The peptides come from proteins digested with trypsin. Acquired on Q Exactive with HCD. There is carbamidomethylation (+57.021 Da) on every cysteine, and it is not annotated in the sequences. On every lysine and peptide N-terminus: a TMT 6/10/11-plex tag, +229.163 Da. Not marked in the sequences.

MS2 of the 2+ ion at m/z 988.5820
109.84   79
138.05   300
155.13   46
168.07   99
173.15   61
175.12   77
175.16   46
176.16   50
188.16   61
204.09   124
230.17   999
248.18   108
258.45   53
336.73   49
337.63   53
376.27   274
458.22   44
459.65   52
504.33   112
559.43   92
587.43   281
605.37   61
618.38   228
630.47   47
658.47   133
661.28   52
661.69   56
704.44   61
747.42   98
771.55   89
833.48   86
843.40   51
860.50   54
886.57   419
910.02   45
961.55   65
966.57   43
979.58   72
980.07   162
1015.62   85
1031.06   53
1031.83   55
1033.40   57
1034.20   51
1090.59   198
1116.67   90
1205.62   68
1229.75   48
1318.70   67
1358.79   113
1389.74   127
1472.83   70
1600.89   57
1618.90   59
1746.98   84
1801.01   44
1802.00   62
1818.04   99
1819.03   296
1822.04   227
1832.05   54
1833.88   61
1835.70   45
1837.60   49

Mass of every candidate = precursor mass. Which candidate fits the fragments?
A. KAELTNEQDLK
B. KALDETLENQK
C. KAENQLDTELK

Select B (KALDETLENQK). Matched b and y ion counts: 6 for A, 20 for B and 7 for C.

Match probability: 99%
Fragment ions: [(230.17, "whole tag"), (376.27, "y1"), (504.33, "y2"), (559.43, "a1"), (587.43, "b1"), (618.38, "y3"), (630.47, "a2"), (658.47, "b2"), (747.42, "y4"), (771.55, "b3"), (860.50, "y5"), (886.57, "b4"), (961.55, "y6"), (979.58, "prec-H2O 2+"), (980.07, "prec-NH3 2+"), (1015.62, "b5"), (1090.59, "y7"), (1116.67, "b6"), (1205.62, "y8"), (1229.75, "b7"), (1318.70, "y9"), (1358.79, "b8"), (1389.74, "y10"), (1472.83, "b9"), (1600.89, "b10")]